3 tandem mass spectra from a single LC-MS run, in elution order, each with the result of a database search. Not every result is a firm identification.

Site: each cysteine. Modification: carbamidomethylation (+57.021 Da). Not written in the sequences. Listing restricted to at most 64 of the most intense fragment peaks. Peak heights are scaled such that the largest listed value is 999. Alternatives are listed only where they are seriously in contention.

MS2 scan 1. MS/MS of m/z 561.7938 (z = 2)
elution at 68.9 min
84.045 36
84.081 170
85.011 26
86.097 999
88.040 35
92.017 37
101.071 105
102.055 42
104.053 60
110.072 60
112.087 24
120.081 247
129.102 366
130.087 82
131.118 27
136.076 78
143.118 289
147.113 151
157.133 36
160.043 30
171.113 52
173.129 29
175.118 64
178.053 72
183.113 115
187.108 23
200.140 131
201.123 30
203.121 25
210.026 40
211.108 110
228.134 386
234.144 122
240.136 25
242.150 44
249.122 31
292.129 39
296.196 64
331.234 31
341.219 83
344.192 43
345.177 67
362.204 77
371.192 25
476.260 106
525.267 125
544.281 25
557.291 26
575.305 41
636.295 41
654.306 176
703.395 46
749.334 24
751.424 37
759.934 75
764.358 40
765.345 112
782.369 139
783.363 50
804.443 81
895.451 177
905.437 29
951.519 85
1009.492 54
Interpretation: unidentified
Measured neutral mass: 1121.573 Da

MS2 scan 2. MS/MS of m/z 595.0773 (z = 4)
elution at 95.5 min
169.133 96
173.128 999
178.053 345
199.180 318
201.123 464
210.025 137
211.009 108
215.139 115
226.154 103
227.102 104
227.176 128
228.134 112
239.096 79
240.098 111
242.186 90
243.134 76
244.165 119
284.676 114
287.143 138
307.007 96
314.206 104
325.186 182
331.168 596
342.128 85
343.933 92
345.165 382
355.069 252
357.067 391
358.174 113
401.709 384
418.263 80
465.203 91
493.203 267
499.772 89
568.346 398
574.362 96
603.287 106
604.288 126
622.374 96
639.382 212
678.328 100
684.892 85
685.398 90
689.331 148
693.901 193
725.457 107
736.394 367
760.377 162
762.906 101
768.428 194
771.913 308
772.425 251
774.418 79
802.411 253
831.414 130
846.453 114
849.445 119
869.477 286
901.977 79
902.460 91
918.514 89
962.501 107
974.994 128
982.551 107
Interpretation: none found
Measured neutral mass: 2376.280 Da

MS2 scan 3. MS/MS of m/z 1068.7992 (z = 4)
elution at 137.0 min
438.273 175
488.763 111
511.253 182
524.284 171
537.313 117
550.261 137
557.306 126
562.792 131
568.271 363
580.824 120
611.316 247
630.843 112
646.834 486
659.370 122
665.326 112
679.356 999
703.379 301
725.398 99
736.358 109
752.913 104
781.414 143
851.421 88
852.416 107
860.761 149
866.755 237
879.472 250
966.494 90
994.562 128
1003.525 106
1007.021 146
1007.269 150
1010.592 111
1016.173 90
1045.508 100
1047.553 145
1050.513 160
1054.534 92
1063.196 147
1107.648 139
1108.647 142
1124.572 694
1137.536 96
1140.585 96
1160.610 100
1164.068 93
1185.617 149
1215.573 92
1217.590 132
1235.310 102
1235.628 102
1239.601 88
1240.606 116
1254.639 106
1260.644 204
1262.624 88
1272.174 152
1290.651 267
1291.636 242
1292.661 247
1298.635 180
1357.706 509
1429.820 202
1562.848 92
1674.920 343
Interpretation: no confident match
Measured neutral mass: 4271.168 Da

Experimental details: The study covers Homo sapiens and Mus musculus. Enzyme: trypsin. The peptides were measured on Q Exactive.